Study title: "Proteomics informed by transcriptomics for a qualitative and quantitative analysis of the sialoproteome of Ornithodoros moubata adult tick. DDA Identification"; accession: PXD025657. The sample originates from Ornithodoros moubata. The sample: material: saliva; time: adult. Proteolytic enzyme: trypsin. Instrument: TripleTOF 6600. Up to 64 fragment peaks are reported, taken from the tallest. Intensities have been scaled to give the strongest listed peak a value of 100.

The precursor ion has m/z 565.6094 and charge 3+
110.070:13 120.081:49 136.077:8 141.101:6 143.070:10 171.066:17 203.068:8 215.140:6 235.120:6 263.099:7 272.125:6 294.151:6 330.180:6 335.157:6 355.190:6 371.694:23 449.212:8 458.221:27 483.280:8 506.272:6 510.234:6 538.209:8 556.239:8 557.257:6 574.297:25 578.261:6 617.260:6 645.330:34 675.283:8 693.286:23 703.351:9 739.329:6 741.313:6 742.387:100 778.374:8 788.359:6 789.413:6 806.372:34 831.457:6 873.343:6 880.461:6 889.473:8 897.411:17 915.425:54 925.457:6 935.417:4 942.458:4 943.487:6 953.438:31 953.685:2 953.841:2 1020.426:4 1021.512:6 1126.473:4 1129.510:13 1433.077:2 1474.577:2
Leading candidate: HPDDIDLFPAGVNER
Posterior probability: 99%
PTMs: none | Calculated monoisotopic mass: 1693.8060 Da | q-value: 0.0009 | Species: Ornithodoros moubata | Precursor neutral mass: 1693.806 Da
Ions assigned:
110.070: imm(H)
120.081: imm(F)
235.120: b2+
371.694: y7++
574.297: y5+
578.261: b5+
645.330: y6+
675.283: b6-H2O+
693.286: b6+
742.387: y7+
778.374: a7+
788.359: b7-H2O+
806.372: b7+
935.417: b8-H2O+
953.438: b8+